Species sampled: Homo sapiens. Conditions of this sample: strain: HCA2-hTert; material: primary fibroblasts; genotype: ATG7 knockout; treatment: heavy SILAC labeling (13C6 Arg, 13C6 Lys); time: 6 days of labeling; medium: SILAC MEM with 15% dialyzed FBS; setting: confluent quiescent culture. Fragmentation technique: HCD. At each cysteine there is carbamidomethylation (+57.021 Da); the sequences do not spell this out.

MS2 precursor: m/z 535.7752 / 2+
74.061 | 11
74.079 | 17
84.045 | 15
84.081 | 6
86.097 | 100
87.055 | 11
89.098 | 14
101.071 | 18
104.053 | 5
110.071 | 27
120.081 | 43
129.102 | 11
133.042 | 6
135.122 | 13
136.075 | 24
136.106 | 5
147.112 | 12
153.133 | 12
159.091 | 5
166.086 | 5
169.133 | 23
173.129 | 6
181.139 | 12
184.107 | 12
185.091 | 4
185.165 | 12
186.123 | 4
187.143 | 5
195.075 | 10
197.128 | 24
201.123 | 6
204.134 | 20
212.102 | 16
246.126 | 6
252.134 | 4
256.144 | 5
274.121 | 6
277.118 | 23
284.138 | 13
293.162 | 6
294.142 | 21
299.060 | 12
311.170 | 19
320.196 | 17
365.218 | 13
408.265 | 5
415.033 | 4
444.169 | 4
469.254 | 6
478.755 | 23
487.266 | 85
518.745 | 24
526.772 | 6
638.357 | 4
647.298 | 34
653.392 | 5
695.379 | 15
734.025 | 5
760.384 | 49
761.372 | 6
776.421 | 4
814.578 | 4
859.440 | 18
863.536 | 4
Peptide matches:
#1 NPVLCPWGK [near certain, 99%]
Formula: C49H75N13O12S; Explained intensity: 58%; Bonds covered: 7 of 8; Protein: S-formylglutathione hydrolase (ESD, P10768); Organism: Homo sapiens; Neutral mass: 1069.536 Da; Order not shown by the fragments: P6-W7
Assignments: y1 at 147.112; y2 at 204.134; y4 at 487.266; y5 at 647.298; y6 at 760.384; y7 at 859.440; y8^2 at 478.755; b2 at 212.102; b3 at 311.170; y1-H2O at 129.102; y2-H2O at 186.123; y4-H2O at 469.254; b2-NH3 at 195.075; b3-H2O at 293.162; b3-NH3 at 294.142; a1 at 87.055; a2 at 184.107; precursor-H2O^2 at 526.772; PV-CO internal at 169.133; PV internal at 197.128; LC-CO internal at 246.126; PW-CO internal at 256.144; LC internal at 274.121; PW internal at 284.138; CPW internal at 444.169; imm K-NH3 at 84.081; imm L/I at 86.097; imm C(cam) at 133.042; imm W at 159.091